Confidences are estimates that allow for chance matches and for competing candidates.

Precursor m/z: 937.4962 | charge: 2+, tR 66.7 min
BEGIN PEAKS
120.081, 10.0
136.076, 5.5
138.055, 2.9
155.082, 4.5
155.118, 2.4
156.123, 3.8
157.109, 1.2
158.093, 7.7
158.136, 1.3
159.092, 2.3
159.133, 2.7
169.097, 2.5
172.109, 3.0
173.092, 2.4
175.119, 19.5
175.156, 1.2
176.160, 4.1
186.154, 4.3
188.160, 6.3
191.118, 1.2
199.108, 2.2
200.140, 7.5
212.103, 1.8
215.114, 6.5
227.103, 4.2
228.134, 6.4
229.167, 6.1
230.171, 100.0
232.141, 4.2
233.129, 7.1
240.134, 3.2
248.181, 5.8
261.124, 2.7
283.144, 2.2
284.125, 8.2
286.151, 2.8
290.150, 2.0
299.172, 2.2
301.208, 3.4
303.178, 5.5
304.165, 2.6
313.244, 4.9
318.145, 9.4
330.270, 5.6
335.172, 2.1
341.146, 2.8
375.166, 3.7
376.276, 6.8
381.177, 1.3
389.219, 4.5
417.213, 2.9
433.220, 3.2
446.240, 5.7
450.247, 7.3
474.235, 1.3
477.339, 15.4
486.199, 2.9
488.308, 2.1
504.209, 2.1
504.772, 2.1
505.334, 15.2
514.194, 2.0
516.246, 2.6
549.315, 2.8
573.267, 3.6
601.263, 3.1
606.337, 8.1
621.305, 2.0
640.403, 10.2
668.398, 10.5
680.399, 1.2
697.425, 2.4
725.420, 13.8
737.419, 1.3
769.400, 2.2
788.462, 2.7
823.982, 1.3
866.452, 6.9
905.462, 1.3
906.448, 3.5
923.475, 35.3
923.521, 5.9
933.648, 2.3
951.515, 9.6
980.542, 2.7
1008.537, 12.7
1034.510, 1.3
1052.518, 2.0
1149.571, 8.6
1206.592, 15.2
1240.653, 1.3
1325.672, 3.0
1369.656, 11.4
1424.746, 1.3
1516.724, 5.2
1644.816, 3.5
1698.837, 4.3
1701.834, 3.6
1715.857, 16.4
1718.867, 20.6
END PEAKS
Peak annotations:
175.119,y1
232.141,y2
303.178,y3
450.247,y4
549.315,y5
606.337,y6
769.400,y7
866.452,y8
923.475,y9
1052.518,y10
1149.571,y11
1206.592,y12
1369.656,y13
1516.724,y14
505.334,b2
668.398,b3
725.420,b4
951.515,b6
1008.537,b7
504.772,b7++
1325.672,b10
1424.746,b11
157.109,y1-H2O
158.093,y1-NH3
215.114,y2-NH3
286.151,y3-NH3
433.220,y4-NH3
906.448,y9-NH3
1034.510,y10-H2O
488.308,b2-NH3
330.270,a1
477.339,a2
640.403,a3
697.425,a4
923.521,a6
980.542,a7
155.082,int. GP
199.108,int. PE-CO
227.103,int. PE
233.129,int. PY-CO
261.124,int. PY
284.125,int. GPE
304.165,int. GVF
318.145,int. YGP
341.146,int. GPEG
375.166,int. GPYG
381.177,int. PEGP
417.213,int. PYGV
601.263,int. PEGPYG
120.081,imm F
136.076,imm Y
230.171,cleaved tag
Interpretation: K[TMT6plex]FYGPEGPYGVFAGR
Probability correct: 0.80
Other contenders: [TMT6plex]-KFYGPEGPYGVFAGR, probability 0.15
Positional isomers that this scan does not fully resolve.
Protein match: Membrane-associated progesterone receptor component 1 (Pgrmc1, O55022)
Position in protein: 105-119
Taxon: Mus musculus

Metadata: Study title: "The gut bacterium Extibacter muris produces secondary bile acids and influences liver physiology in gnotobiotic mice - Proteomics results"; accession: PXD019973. Sample: Mus musculus. Mice were colonized from birth with the minimal microbiota Oligo-MM with or without Extibacter muris and fed a low-fat or high-fat diet for eight weeks. Liver proteomes were measured by TMT-labelled untargeted proteomics to assess the effect of E. muris colonization. Recorded for this sample: material: liver. Digestion protease: trypsin. What were the spectra measured on? Q Exactive HF.